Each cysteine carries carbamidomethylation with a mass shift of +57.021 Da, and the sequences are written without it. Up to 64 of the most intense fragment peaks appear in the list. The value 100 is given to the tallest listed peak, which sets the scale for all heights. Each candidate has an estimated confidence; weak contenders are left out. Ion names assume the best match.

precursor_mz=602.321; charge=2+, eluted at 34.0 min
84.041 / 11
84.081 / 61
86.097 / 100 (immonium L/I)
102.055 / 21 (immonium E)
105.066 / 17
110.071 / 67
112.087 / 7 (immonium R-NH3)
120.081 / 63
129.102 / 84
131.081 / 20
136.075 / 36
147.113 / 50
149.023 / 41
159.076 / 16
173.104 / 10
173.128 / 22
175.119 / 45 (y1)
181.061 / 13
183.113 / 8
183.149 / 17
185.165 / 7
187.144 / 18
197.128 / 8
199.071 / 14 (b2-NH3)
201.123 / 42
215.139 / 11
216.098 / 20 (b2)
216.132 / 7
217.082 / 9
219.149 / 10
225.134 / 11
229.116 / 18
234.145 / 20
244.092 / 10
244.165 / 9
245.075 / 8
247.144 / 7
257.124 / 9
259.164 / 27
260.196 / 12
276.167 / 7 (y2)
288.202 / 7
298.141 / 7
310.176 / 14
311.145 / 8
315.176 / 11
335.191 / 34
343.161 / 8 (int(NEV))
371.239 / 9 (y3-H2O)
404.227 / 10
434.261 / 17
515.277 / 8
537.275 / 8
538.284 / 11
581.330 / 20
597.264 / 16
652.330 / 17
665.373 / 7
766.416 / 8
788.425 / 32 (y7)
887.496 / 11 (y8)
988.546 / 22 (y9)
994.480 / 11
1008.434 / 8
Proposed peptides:
  SQTVGNEVITR, probability 99%
Formula: C49H86N16O19
Cleavages seen: 5 of 10
Observed mass: 1202.627 Da

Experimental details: The origin of the sample is Schistosoma mansoni. Recorded for this sample: material: male posterior third (back end); time: adult, 45 days after mouse infection; sex: male. Proteins were proteolysed with trypsin.